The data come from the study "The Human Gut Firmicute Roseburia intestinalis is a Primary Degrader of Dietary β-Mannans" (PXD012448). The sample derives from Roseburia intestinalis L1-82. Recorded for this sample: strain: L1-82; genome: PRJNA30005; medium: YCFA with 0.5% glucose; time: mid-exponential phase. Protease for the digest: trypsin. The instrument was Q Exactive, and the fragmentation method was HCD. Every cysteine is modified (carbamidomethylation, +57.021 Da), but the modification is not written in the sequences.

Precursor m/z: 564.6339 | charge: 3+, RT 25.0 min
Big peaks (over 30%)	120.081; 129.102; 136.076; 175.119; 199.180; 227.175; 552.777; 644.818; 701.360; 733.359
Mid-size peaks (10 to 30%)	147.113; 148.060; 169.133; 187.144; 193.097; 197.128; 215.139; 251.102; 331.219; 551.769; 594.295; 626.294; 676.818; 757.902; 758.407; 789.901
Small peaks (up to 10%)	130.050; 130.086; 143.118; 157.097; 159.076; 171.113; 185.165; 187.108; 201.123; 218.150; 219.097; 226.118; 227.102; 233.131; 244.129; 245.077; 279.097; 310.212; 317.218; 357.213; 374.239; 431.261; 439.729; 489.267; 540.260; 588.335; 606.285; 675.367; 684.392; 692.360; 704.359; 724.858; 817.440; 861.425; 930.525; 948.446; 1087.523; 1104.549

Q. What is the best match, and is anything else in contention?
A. IILTM[Oxidation]PETMSVERR (confidence 0.99)

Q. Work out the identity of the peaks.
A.
- y_1, 175.119
- a_2, 199.180
- b_2, 227.175
- y_2, 331.219
- y_7++, 439.729
- y_9++, 552.777
- y_10-CH4SO++, 594.295
- y_10++, 626.294
- y_11-CH4SO++, 644.818
- y_11++, 676.818
- y_12-CH4SO++, 701.360
- y_12++, 733.359
- y_13-CH4SO++, 757.902
- y_13-CH4SO++ isotope, 758.407
- y_13++, 789.901
- y_7-NH3, 861.425
- y_9-NH3, 1087.523
- y_9, 1104.549

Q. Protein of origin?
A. cysteine synthase (cysK, C7GAZ8), residues 93 to 106.